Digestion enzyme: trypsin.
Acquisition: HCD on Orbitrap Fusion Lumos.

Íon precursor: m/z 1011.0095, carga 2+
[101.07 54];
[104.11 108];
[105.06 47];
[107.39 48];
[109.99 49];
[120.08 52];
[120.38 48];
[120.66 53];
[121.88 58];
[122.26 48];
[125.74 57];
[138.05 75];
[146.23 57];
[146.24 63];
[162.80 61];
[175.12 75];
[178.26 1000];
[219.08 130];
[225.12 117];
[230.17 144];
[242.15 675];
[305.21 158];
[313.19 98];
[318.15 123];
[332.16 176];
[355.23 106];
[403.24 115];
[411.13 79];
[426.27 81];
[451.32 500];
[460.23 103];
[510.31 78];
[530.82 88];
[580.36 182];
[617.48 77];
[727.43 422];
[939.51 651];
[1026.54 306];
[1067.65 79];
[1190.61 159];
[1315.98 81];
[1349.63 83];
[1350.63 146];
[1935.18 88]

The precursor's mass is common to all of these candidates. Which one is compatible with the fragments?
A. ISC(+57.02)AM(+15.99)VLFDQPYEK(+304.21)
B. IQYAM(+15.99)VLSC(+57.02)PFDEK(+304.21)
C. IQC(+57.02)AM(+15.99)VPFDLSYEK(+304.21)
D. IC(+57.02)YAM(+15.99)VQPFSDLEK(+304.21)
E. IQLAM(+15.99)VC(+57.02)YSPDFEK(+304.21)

E, namely IQLAM(+15.99)VC(+57.02)YSPDFEK(+304.21). b and y ions matched in the spectrum: 2 for A, 4 for B, 3 for C, 2 for D and 9 for E.

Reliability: 99%
What each peak is:
| m/z | ion |
|---|---|
| 101.07 | imm Q |
| 120.08 | imm F |
| 219.08 | int(AM(+15.99)) |
| 225.12 | b2-NH3 |
| 242.15 | b2 |
| 305.21 | whole tag |
| 313.19 | int(QLA) |
| 318.15 | int(AM(+15.99)V) |
| 332.16 | int(LAM(+15.99)) |
| 355.23 | b3 |
| 411.13 | int(C(+57.02)YS) |
| 426.27 | b4 |
| 451.32 | y1 |
| 460.23 | int(QLAM(+15.99)) |
| 580.36 | y2 |
| 727.43 | y3 |
| 939.51 | y5 |
| 1026.54 | y6 |
| 1349.63 | y8 |